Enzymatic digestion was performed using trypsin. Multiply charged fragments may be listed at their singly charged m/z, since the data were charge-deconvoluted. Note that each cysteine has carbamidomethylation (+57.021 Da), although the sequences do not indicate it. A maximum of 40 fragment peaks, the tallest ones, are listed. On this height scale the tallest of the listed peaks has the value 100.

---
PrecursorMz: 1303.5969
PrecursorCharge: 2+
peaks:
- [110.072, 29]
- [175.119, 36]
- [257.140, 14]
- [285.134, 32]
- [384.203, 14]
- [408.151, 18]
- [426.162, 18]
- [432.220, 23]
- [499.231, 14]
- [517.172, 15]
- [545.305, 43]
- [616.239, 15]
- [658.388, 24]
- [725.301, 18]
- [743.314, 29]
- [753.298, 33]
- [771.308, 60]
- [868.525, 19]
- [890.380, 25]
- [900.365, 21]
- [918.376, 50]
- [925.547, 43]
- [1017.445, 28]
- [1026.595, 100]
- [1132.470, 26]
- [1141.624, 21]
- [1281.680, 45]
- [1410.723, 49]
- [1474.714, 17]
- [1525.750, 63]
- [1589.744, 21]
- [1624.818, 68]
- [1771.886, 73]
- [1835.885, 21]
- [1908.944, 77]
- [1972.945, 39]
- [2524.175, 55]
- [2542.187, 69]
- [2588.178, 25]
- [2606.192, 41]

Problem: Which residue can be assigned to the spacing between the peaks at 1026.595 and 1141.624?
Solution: For a gap of 115.029, the match is aspartate (D), with residue mass 115.027.

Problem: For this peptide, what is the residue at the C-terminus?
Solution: Residue: arginine (R).

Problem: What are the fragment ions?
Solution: 175.119 [y1 +R], 432.220 [y3 +QE], 545.305 [y4 +L], 658.388 [y5 +I], 868.525 [y7 +PI], 925.547 [y8 +G], 1026.595 [y9 +T], 1141.624 [y10 +D], 1474.714 [y13 +EGM[+15.9949]], 1589.744 [y14 +D], 1835.885 [y16 +FV], 1972.945 [y17 +H], 771.308 [b7], 918.376 [b8 +F], 1017.445 [b9 +V], 1132.470 [b10 +D], 1281.680 [y12-CH4SO], 1410.723 [y13-CH4SO], 1525.750 [y14-CH4SO], 1624.818 [y15-CH4SO], 1771.886 [y16-CH4SO], 1908.944 [y17-CH4SO], 517.172 [b5-H2O], 616.239 [b6-H2O], 753.298 [b7-H2O], 900.365 [b8-H2O], 743.314 [a7], 890.380 [a8], 2606.192 [precursor], 257.140 [internal HF-CO], 285.134 [internal HF], 384.203 [internal VHF], 499.231 [internal HFVD], 110.072 [imm H]

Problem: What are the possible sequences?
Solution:
#1 ESGCTVHFVDEGM[+15.9949]DTGPIILQER, probability 99%

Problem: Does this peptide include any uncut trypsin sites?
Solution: It has none.

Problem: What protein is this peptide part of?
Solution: Trifunctional purine biosynthetic protein adenosine-3 (LOC118268814, A0A9R0F2U1, Spodoptera frugiperda), residues 1298 to 1320 (shared; other genes: 2).

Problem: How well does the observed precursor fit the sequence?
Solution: The calculated m/z is 1303.5967, so the error is +0.2 ppm.